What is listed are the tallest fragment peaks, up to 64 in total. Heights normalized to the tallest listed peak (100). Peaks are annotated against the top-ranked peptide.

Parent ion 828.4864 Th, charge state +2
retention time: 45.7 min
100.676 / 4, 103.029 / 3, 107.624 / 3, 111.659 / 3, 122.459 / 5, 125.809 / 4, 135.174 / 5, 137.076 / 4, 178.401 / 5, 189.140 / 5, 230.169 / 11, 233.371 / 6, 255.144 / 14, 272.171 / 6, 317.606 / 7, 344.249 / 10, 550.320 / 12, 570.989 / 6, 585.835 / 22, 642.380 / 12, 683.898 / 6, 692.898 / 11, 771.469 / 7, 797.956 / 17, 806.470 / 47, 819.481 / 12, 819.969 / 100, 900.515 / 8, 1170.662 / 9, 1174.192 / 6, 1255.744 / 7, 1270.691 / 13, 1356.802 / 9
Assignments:
- prec-NH3^2, 819.969
- b8^2, 585.835
- y2-NH3, 255.144
- y11, 1270.691
- b9^2, 642.380
- prec-H2O^2, 819.481
- b7^2, 550.320
- b10^2, 692.898
- tag ion, 230.169
- b8, 1170.662
- y8, 900.515
- y7, 771.469
- b10-H2O^2, 683.898
- y2, 272.171
Peptide: [TMT6plex]-RLQEETLAITPR - confident
Mods: a TMT 6/10/11-plex tag on the N-terminus
Chemical formula: C69[13C]4H127N20[15N]O22
Calculated monoisotopic mass: 1654.9569 Da
Bonds covered: 7 of 11
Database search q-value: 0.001
Taxon: Felis catus
Precursor neutral mass: 1654.958 Da

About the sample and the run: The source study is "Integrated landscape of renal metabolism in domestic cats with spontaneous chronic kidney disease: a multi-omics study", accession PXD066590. The biological material was derived from Felis catus. Sample details: material: kidney cortex. Enzyme: trypsin. Measured on Orbitrap Fusion Lumos.